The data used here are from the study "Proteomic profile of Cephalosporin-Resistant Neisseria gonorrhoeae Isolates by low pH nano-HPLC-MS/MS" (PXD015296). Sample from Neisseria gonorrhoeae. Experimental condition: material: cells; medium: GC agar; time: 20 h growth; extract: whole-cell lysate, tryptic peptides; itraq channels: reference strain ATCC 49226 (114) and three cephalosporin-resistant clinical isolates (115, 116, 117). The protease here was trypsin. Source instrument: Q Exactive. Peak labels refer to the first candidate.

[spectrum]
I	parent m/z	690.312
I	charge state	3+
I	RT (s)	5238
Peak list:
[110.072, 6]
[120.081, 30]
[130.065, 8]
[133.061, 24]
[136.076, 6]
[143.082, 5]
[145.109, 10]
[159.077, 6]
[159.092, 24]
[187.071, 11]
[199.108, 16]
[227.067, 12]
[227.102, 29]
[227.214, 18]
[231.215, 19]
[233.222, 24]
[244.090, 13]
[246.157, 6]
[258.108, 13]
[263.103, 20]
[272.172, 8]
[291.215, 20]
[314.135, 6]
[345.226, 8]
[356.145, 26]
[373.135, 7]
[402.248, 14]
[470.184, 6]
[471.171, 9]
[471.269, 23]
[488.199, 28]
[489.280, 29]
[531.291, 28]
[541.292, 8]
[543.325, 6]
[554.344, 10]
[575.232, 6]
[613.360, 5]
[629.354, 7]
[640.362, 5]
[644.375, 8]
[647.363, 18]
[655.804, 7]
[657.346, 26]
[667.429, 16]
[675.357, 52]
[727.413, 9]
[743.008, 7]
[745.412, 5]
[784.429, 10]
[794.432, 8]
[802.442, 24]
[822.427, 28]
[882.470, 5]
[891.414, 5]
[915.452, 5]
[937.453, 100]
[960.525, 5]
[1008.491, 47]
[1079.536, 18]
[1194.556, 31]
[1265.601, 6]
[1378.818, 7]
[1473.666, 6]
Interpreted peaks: 133.061 y_1 +N, 488.199 y_4 +PEE, 575.232 y_5 +S, 246.157 b_1 +(itraq4)-T, 345.226 b_2 +V, 402.248 b_3 +G, 489.280 b_4 +S, 675.357 b_5 +W, 822.427 b_6 +F, 937.453 b_7 +D, 1008.491 b_8 +A, 1079.536 b_9 +A, 1194.556 b_10 +D, 1265.601 b_11 +A, 244.090 y_2-H2O, 373.135 y_3-H2O, 470.184 y_4-H2O, 471.171 y_4-NH3, 471.269 b_4-H2O, 657.346 b_5-H2O, 647.363 a_5, 794.432 a_6, 143.082 int AA, 159.077 int AS, 187.071 int DA, 199.108 int PE-CO, 227.102 int PE, 258.108 int DAA, 263.103 int FD, 314.135 int SPE, 356.145 int PEE, 120.081 immonium F, 159.092 immonium W, 145.109 intact tag
Shortlist:
  (itraq4)-TVGSWFDAADAAASSPEEN (0.99)
Mods: an iTRAQ 4-plex tag on the N-terminus; Explained intensity: 69%; Bonds covered: 14 of 18; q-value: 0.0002; Source protein: Probable GTP-binding protein EngB (engB, O05132); Taxon: Neisseria gonorrhoeae; Measured neutral mass: 2067.914 Da; Stretches of unproven order: A12-S14, P16-E18